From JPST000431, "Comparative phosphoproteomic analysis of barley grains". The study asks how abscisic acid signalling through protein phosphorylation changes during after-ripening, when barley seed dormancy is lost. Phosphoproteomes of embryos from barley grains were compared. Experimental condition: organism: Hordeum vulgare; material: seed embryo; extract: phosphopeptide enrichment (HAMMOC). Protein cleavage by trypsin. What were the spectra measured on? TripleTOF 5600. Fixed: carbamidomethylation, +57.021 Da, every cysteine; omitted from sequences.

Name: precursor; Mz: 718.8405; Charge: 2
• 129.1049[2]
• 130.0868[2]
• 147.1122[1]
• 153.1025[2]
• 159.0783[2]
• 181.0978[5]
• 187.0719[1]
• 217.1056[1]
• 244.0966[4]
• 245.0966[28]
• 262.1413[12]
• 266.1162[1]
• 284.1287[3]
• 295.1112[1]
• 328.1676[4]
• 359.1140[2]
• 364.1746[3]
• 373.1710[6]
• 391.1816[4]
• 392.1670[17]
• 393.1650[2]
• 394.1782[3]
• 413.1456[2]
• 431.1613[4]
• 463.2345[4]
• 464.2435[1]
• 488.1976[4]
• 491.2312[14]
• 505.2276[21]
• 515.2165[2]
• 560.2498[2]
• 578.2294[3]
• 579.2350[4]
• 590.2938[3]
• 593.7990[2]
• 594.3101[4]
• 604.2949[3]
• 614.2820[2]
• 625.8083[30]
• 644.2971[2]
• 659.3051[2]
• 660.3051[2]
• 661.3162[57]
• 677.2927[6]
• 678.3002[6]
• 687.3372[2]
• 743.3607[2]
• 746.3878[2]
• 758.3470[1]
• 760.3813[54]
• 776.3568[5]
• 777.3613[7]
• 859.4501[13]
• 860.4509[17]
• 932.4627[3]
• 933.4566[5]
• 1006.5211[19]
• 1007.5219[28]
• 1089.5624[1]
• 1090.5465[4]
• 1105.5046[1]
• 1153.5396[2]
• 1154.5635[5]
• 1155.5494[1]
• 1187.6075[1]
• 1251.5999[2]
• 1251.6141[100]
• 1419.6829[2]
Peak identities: 130.09 (y1-NH3) | 147.11 (y1) | 159.08 (a2) | 187.07 (b2) | 245.10 (internal-PM[Oxidation]) | 262.14 (y2) | 266.12 (b3-H2O) | 284.13 (b3) | 295.11 (internal-M[Oxidation]F) | 373.17 (y3-H2O) | 391.18 (y3) | 392.17 (internal-PM[Oxidation]F) | 394.18 (internal-M[Oxidation]FV) | 413.15 (b4-H2O) | 431.16 (b4) | 488.20 (y4-NH3) | 491.23 (internal-PM[Oxidation]FV) | 505.23 (y4) | 578.23 (b5) | 604.29 (y5) | 625.81 (y11 2+) | 644.30 (y6-NH3) | 661.32 (y6) | 677.29 (b6) | 743.36 (y7-NH3) | 758.35 (b7-H2O) | 760.38 (y7) | 776.36 (b7) | 859.45 (y8) | 932.46 (b9) | 1006.52 (y9) | 1089.56 (y10-CH4SO) | 1153.54 (y10)
Proposed peptide: DAPM[Oxidation]FVVGVNEDK
Estimated confidence: 99%
Could also be: none
Modifications: oxidation on M4; Calculated mass: 1435.6653 Da; Precursor error: +0.8 ppm; Share of listed intensity explained: 58%; Bond coverage: 11 of 12